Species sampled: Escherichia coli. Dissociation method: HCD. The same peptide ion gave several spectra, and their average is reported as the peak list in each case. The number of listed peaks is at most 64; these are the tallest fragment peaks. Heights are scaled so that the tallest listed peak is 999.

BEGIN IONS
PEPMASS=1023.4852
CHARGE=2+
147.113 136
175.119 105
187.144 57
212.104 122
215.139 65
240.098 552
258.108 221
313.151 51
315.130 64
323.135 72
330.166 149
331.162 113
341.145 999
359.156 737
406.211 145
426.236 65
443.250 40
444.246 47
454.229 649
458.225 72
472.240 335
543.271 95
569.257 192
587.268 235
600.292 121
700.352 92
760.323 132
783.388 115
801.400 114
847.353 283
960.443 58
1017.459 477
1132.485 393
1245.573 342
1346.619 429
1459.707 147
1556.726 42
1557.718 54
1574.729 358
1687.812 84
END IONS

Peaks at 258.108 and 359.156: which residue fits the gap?
It works out to 101.048, which fits threonine (T) (residue mass 101.048).

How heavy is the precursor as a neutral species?
2044.956 Da, found by subtracting 1.00728 from the m/z and multiplying the difference by 2.

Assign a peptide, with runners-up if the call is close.
[Acetyl]-SQTIDLTLDGLSC[Carbamidomethyl]GHC[Carbamidomethyl]VK
Chance of being right: 99%
Other contenders: none found

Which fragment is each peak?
[(147.113, "y(1)"), (187.144, "int TI-CO"), (215.139, "int TI"), (240.098, "b(2)-H2O"), (258.108, "b(2)"), (330.166, "int TID"), (331.162, "a(3)"), (341.145, "b(3)-H2O"), (359.156, "b(3)"), (406.211, "y(3)"), (443.250, "int TIDL"), (444.246, "a(4)"), (454.229, "b(4)-H2O"), (458.225, "int QTID"), (472.240, "b(4)"), (543.271, "y(4)"), (569.257, "b(5)-H2O"), (587.268, "b(5)"), (600.292, "y(5)"), (700.352, "b(6)"), (760.323, "y(6)"), (783.388, "b(7)-H2O"), (801.400, "b(7)"), (847.353, "y(7)"), (960.443, "y(8)"), (1017.459, "y(9)"), (1132.485, "y(10)"), (1245.573, "y(11)"), (1346.619, "y(12)"), (1459.707, "y(13)"), (1556.726, "y(14)-H2O"), (1557.718, "y(14)-H2O iso1"), (1574.729, "y(14)"), (1687.812, "y(15)")]

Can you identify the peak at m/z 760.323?
Assignment for m/z 760.323: y(6), i.e. the last 6 residues (CGHCVK), charge 1+.

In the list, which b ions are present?
b2, b3, b4, b5, b6 and b7.

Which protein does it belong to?
Copper-exporting P-type ATPase (copA, Q59385), residues 2 to 19.